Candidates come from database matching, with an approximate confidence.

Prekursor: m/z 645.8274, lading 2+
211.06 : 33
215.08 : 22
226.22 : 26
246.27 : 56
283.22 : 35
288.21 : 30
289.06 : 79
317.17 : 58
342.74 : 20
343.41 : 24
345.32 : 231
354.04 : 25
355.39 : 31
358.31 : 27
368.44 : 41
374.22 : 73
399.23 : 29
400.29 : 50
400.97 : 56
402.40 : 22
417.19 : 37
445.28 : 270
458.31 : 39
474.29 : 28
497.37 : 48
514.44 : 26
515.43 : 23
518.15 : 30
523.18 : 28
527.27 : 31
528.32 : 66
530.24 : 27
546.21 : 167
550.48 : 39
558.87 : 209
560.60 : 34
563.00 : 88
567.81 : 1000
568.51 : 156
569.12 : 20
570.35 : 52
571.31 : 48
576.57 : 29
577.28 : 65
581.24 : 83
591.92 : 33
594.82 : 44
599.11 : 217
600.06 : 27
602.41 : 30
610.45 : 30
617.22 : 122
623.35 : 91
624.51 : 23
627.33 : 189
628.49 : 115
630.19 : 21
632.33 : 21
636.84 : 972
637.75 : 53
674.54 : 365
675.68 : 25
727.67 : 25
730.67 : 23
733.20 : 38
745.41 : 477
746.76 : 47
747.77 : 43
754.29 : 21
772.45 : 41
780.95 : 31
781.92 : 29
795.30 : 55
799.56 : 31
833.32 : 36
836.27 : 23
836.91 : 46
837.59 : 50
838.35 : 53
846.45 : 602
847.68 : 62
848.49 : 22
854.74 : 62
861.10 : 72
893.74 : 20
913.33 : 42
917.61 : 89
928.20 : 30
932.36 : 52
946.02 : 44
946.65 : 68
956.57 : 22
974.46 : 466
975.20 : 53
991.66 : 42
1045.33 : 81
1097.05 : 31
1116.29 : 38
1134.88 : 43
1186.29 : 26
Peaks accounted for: 246.27 y(2); 345.32 y(3); 458.31 y(4); 674.54 y(6); 745.41 y(7); 846.45 y(8); 917.61 y(9); 974.46 y(10); 567.81 y(11)^2; 317.17 b(3); 374.22 b(4); 445.28 b(5); 546.21 b(6); 617.22 b(7); 833.32 b(9); 1045.33 b(11); 956.57 y(10)-18; 558.87 y(11)-18^2; 599.11 b(7)-18; 289.06 a(3); 417.19 a(5); 636.84 precursor-18^2; 600.06 b(7)-18 13C; 675.68 y(6) 13C
Hits: {"GVC(cam)GATADTIVAR": "firm"}
Mods: carbamidomethylation on C3
Molecular formula: C52H91N17O19S
Monoisotopic mass: 1289.6398 Da
Precursor mass error: +0.4 ppm
Share of listed intensity explained: 63%
Cleavages seen: 9 of 12
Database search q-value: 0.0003
Residues the ladder does not order: G1-V2, D8-T9, A12-R13

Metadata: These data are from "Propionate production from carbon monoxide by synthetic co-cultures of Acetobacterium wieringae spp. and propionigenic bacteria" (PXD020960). The study covers Acetobacterium wieringae and Anaerotignum neopropionicum DSM 3847. Sample conditions: strain: Acetobacterium wieringae strain JM + Anaerotignum neopropionicum DSM 3847; material: cell pellet; treatment: carbon monoxide with 20 mM acetate; medium: basal medium with 1 mM formate, 0.1 g/L yeast extract, 20 mM acetate, CO/N2/CO2 (50:30:20) headspace; time: day 4; extract: SDS lysate, in-gel trypsin digest; fraction: gel slice 1. Proteins were subjected to digestion with trypsin. Instrument = LTQ Orbitrap; fragmentation = CID. The fragment scans are low resolution (about ±0.5 m/z).